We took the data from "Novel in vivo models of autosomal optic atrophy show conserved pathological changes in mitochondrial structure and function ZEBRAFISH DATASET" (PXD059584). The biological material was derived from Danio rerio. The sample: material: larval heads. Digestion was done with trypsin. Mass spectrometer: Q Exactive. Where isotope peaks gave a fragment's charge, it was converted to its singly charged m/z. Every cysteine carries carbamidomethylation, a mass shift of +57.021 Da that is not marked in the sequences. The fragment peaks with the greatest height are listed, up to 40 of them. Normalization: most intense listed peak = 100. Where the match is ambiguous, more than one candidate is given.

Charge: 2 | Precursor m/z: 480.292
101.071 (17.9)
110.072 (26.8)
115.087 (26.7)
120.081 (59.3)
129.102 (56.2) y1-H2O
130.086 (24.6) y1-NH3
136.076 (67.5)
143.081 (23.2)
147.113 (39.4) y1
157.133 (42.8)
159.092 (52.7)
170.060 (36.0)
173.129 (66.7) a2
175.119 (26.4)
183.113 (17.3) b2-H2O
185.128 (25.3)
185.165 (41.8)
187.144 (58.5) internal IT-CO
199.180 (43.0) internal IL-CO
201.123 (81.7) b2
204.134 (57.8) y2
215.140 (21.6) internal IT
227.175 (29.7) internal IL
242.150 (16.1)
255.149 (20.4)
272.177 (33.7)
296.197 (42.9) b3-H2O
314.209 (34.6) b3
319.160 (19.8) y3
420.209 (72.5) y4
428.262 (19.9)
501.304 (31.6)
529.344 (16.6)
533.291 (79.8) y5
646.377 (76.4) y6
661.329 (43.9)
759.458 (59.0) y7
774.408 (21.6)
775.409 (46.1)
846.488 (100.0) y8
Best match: ISILITDGK [0.90]; else VTILITDGK [0.05]
Modifications: none
Cleavages seen: 8 of 8
From protein: Collagen alpha-1(VII) chain isoform X1 (col7a1, A0AC58JVF0)
Precursor neutral mass: 958.569 Da
Order not fixed by the main ion series: none